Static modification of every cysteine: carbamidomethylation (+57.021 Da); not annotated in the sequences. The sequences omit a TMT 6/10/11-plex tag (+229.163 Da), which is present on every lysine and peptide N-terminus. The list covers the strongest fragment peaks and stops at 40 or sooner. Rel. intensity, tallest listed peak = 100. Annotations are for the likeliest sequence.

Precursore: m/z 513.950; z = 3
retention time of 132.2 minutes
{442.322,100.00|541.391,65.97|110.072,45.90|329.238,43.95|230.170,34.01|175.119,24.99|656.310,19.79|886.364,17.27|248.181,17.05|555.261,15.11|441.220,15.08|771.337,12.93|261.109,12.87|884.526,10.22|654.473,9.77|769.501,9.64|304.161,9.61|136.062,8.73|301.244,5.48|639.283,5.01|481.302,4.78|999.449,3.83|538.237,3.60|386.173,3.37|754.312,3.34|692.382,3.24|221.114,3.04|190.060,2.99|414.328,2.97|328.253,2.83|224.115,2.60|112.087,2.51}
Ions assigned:
mz,ion
175.119,y(1)
304.161,y(2)
441.220,y(3)
221.114,y(3)^2
555.261,y(4)
656.310,y(5)
771.337,y(6)
386.173,y(6)^2
886.364,y(7)
999.449,y(8)
329.238,b(1)
442.322,b(2)
541.391,b(3)
654.473,b(4)
769.501,b(5)
884.526,b(6)
538.237,y(4)-NH3
639.283,y(5)-NH3
754.312,y(6)-NH3
301.244,a(1)
414.328,a(2)
110.072,imm. H
112.087,imm. R-NH3
230.170,whole tag
Match: VLVLDDTNHER [99%]
Mods: only the fixed ones; Elemental formula: C63[13C]4H111N18[15N]O22; Calculated mass: 1538.8256 Da; Explained intensity: 89%; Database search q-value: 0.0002; Protein match: 2',3'-cyclic-nucleotide 3'-phosphodiesterase (Cnp, P16330); Residues: 117-127; Protein's organism: Mus musculus; Residues the ladder does not order: none

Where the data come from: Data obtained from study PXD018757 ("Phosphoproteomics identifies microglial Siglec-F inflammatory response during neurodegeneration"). Taxonomy: Mus musculus. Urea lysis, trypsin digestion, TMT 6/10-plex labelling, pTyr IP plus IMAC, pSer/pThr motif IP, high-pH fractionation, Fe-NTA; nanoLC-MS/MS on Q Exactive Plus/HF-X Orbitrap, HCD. Sample conditions: method: TMT labelled, phosphopeptide enrichment, LC-MS/MS. Digestion protease: trypsin. The technique used to fragment the peptides was HCD.